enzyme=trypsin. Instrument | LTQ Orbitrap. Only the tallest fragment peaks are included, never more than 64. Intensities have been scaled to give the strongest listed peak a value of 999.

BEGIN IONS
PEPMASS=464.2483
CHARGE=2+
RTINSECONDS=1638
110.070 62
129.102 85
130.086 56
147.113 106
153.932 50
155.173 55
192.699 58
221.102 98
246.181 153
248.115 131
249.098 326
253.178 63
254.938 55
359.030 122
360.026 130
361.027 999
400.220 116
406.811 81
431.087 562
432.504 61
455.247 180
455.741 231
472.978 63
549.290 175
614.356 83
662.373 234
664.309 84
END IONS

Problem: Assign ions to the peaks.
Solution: H immonium (110.070) | y1-H2O (129.102) | y1-NH3 (130.086) | y1 (147.113) | y2 (246.181) | b2-H2O (248.115) | b2-NH3 (249.098) | y7^2 (400.220) | parent-H2O^2 (455.247) | parent-NH3^2 (455.741) | y5 (549.290) | y6 (662.373) | b6-H2O (664.309)

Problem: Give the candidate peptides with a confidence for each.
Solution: QHISSEVK - 0.99

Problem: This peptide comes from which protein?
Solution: F9H16.4 protein (F9H16.4, Q9SYP0), residues 427 to 434; it is shared, with other genes numbering 5.

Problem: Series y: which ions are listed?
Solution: y1, y2, y5, y6 and y7.

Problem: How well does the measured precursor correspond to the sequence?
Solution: The calculated value is m/z 464.2483, and the resulting error is -0.1 ppm.

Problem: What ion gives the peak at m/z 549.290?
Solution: The signal at m/z 549.290 is annotated y5: the last 5 residues (SSEVK), charge 1+.